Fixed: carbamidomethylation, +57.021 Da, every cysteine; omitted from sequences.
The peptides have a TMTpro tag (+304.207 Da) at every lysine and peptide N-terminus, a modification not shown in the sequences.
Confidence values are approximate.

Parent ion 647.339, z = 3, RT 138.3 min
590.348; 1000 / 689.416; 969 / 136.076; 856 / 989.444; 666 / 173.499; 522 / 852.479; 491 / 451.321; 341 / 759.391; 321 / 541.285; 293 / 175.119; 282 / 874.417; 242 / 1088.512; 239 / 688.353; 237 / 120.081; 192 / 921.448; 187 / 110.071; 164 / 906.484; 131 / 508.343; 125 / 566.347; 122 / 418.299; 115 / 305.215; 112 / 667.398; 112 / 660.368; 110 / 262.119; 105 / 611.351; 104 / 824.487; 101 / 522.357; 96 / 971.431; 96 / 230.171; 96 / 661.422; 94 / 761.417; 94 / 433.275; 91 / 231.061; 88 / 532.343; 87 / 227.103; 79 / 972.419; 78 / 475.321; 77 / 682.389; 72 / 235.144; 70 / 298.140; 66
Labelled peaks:
175.12: y1
660.37: y6
761.42: y7
921.45: y8
433.28: b1
532.34: b2
906.48: b6
305.22: whole tag
Top candidate: QVSASELCTSGILDR (highly likely, 90%)
Modified residues: only the fixed ones
Monoisotopic mass: 1939.0005 Da
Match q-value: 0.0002
Organism: Mus musculus
Observed mass: 1938.995 Da
Probable second peptide in the scan: LGDVYVNDAFGTAHR [z=3] - b2 475.32, y5 541.29, b3 590.35, y6 688.35, b4 689.42, y7 759.39, b5 852.48, y8 874.42

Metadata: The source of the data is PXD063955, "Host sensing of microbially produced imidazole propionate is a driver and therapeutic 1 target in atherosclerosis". Sampled organism(s): Mus musculus. Cleaved with trypsin. Spectra were acquired by HCD fragmentation; the instrument was Orbitrap Fusion.